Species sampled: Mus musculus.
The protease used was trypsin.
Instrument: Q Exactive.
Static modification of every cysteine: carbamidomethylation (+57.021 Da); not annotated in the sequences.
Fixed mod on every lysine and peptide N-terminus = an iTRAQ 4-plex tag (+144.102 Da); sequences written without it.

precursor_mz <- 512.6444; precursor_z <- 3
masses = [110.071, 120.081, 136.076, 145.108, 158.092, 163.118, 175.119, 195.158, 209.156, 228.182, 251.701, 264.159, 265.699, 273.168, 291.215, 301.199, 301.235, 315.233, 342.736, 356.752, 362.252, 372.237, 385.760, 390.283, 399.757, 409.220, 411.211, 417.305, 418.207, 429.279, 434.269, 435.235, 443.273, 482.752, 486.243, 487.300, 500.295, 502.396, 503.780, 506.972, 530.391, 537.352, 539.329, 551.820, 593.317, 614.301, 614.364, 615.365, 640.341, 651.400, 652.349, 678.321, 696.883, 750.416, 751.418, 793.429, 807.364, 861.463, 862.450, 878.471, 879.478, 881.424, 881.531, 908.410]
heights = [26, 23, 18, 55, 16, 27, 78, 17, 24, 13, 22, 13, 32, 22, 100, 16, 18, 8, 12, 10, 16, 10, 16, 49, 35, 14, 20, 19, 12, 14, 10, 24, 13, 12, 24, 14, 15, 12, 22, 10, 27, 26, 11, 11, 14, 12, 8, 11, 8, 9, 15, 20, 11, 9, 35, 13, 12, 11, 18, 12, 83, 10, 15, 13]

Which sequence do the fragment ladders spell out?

At charge 3+, a precursor m/z of 512.6444 gives a neutral mass of 1534.911 Da.

y series, read from the C-terminus, starting from water plus a proton (19.018):
y1 291.215: +272.197 = K(+144.10)
y2 390.283: +99.068 = V
y3 537.352: +147.069 = F
y4 651.400: +114.048 = N
Remainder from the last y ion to MH+: 884.52 = a gap, left open

We read the b series from the N-terminus, starting from a proton (1.007):
b1 417.305: +416.298 = K(+144.10) with the terminal +144.10
b2 530.391: +113.086 = L/I

The complement of y 651.400 lies 355.13 from b 530.391: a gap, left open

So far the sequence reads KL[355.13 Da]NFVK, with masses in place of the unread parts. I and L are not distinguished.

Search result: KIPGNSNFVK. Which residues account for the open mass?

- PGNS: calculated 355.149, observed 355.13
The whole peptide comes to 1534.920 Da, against 1534.911 measured.

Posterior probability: 0.99
Fragment matches: y1 at 291.215; y2 at 390.283; y3 at 537.352; y4 at 651.400; y8++ at 503.780; b1 at 417.305; b1++ at 209.156; b2 at 530.391; b2++ at 265.699; b4++ at 342.736; b5++ at 399.757; b6++ at 443.273; b7++ at 500.295; b6-H2O++ at 434.269; b9-H2O++ at 614.364; a2 at 502.396; precursor-NH3+++ at 506.972; imm(F) at 120.081; cleaved tag at 145.108